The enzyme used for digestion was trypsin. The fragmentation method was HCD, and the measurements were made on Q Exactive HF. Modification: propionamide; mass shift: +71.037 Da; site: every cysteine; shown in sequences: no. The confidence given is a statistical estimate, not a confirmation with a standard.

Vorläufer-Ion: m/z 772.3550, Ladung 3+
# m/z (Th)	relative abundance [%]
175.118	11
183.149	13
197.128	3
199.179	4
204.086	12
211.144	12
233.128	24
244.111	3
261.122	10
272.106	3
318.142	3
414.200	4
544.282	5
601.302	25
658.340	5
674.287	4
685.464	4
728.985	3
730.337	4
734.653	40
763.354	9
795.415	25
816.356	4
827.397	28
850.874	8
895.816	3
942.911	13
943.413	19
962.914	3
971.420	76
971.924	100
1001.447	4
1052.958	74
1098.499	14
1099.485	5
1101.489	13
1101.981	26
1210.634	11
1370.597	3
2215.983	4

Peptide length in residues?
Number of residues: 20.

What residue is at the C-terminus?
Arginine (R).

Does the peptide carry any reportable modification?
The answer is no.

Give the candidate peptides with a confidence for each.
LPYGGQCRPCPCPEGPGSQR
Match probability: 0.99

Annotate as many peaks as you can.
175.118 (y1); 183.149 (a2); 211.144 (b2); 233.128 (PY-CO internal); 244.111 (PC-CO internal); 261.122 (PY internal); 272.106 (PC internal); 318.142 (PYG internal); 414.200 (y8^2); 544.282 (y5); 601.302 (y6); 730.337 (y7); 734.653 (y19^3); 763.354 (y13^2); 827.397 (y8); 942.911 (y16^2); 943.413 (y16^2 isotope); 962.914 (y17-NH3^2); 971.420 (y17^2); 971.924 (y17^2 isotope); 1001.447 (y9); 1052.958 (y18^2); 1098.499 (y10); 1101.489 (y19^2); 1101.981 (y19^2 isotope)